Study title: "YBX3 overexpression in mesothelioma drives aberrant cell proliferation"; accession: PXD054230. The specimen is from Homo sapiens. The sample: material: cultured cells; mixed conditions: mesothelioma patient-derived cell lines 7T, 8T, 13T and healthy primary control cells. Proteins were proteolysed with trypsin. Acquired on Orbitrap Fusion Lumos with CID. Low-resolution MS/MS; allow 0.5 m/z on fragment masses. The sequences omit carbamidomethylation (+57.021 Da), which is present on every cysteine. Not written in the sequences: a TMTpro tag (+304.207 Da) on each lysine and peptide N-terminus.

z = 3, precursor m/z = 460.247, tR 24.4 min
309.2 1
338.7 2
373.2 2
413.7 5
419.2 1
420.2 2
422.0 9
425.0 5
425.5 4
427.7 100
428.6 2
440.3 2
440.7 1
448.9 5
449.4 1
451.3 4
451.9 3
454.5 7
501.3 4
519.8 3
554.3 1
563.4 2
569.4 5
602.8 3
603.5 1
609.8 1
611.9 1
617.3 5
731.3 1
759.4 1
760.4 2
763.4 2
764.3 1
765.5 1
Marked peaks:
b8(2+)	602.8
y5	617.3
Best hit: VFPNPESER [fairly high, 90%]
Mods: only the fixed ones
Elemental formula: C55[13C]7H96N14[15N]2O19
Monoisotopic mass: 1377.7213 Da
Matched intensity: 4%
Protein match: Zinc finger protein ZFPM2 (ZFPM2, Q8WW38)
Location: 894-902
Organism: Homo sapiens